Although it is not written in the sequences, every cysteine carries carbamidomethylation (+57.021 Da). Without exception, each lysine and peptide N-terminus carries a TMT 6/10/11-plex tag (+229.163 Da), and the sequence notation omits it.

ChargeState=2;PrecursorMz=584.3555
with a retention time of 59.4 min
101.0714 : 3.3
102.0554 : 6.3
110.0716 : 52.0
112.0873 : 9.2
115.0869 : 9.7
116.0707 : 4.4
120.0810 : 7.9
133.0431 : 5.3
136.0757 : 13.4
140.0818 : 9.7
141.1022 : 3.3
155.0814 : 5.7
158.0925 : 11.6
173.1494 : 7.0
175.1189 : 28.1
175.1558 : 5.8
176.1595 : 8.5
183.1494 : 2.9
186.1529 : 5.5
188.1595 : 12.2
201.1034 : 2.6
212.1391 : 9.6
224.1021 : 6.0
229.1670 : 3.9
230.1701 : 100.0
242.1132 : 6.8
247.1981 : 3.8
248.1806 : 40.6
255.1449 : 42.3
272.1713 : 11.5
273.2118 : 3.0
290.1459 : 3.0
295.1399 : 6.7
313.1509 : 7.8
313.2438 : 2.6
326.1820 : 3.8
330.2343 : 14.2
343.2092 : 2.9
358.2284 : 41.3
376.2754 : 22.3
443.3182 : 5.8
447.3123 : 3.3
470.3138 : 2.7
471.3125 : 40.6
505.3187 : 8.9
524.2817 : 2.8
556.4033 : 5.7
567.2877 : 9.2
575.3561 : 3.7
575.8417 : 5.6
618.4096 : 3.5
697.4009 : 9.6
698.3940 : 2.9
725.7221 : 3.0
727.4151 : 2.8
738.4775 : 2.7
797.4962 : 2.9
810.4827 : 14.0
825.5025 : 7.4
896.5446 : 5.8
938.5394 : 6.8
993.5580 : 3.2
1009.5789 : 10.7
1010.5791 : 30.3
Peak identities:
101.0714,imm Q
112.0873,imm R-NH3
158.0925,y1-NH3
175.1189,y1
224.1021,int(PGS-H2O)
230.1701,intact tag
242.1132,int(PGS)
255.1449,y2-NH3
272.1713,y2
313.1509,int(PGSA)
326.1820,y3-NH3
330.2343,a1
343.2092,y3
358.2284,b1
443.3182,a2
471.3125,b2
556.4033,a3
567.2877,y6-NH3
575.3561,p-H2O++
575.8417,p-NH3++
697.4009,y7
738.4775,b5
810.4827,y8
825.5025,b6
896.5446,b7
First choice: QLIPGSAPR [near certain, 99%]
Modifications: only the fixed ones; Monoisotopic mass: 1166.6974 Da; Bonds covered: 6 of 8; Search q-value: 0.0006; Neutral mass: 1166.696 Da; Cleavage: one end was not made by the enzyme

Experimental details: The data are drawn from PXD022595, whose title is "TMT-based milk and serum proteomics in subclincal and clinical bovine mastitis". The sample material stems from Bos taurus. Sample conditions: material: serum. Proteins were proteolysed with trypsin. The mass spectrometer was Q Exactive.